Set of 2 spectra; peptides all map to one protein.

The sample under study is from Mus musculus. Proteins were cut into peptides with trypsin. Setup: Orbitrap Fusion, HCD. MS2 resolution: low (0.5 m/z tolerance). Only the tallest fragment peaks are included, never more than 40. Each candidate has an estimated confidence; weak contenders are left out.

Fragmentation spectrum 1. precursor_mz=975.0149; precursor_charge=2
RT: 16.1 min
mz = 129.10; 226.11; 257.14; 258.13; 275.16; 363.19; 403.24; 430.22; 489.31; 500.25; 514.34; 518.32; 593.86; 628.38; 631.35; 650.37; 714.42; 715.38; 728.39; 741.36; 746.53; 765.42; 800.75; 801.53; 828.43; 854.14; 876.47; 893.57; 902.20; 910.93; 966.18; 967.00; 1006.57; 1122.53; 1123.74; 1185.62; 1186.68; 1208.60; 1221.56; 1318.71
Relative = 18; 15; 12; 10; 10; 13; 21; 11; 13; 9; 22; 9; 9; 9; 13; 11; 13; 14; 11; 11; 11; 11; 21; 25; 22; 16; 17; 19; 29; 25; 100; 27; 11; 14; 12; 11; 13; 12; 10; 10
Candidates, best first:
1. KNKEQLSDMMILDKQK [0.99]
Peak assignments: 966.18 (precursor-H2O++) | 902.20 (b15++ or y15-H2O++) | 910.93 (y15++) | 828.43 (b7) | 403.24 (y3) | 129.10 (y1-H2O) | 854.14 (y14++) | 226.11 (b2-NH3) | 631.35 (y5) | 1208.60 (y10) | 257.14 (y2-H2O) | 741.36 (b6) | 1006.57 (y8) | 1318.71 (b11) | 275.16 (y2) | 518.32 (y4) | 628.38 (b5) | 500.25 (b4)

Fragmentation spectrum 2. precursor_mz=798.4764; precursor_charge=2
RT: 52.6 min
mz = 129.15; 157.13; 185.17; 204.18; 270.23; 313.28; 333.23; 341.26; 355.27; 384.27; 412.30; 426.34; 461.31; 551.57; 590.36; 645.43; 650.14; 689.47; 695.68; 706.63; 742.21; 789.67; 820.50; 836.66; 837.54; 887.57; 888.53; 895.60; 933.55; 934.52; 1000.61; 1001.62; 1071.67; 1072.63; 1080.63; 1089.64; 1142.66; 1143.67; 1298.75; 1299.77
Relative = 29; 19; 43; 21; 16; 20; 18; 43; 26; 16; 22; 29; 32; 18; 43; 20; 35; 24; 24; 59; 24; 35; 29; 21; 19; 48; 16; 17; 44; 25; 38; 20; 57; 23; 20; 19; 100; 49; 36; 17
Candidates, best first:
1. IALGVAAINQAIKEGK [0.99]
Peak assignments: 1142.66 (y11) | 706.63 (y14++) | 1071.67 (y10) | 1143.67 (y11 isotope) | 887.57 (y8) | 933.55 (b10-H2O) | 185.17 (b2) | 1000.61 (y9) | 1298.75 (y13) | 789.67 (precursor-H2O++) | 650.14 (y13++) | 461.31 (y4) | 426.34 (a5) | 129.15 (y1-H2O) | 355.27 (b4) | 934.52 (b10-H2O isotope) | 742.21 (y15++) | 1072.63 (y10 isotope) | 204.18 (y2) | 645.43 (y6) | 1001.62 (y9 isotope) | 157.13 (a2) | 333.23 (y3) | 1299.77 (y13 isotope) | 270.23 (a3) | 888.53 (y8 isotope)

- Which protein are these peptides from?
  IQ motif containing GTPase activating protein 3 (Iqgap3, F8VQ29).